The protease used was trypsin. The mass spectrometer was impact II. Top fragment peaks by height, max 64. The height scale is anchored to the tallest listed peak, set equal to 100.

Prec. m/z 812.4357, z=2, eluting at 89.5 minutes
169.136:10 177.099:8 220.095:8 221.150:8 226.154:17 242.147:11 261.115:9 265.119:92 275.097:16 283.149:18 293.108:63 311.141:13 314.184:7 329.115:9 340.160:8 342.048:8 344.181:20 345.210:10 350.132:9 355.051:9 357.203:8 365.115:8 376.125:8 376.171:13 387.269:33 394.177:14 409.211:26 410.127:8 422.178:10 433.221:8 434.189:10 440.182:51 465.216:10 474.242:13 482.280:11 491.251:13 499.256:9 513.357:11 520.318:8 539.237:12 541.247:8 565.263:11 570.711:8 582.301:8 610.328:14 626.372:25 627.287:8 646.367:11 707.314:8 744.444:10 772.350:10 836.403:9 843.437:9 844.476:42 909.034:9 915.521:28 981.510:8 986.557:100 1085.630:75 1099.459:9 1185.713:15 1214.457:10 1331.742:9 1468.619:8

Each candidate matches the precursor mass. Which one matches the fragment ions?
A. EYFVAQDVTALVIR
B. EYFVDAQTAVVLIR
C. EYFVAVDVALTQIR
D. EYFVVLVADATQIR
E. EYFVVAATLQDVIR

E; EYFVVAATLQDVIR.

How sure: 99%
Marked peaks:
y3	387.269
y7	844.476
y8	915.521
y9	986.557
y10	1085.630
y12	1331.742
b2	293.108
b3	440.182
b4	539.237
b2-H2O	275.097
b3-H2O	422.178
a2	265.119
internal-LQ	242.147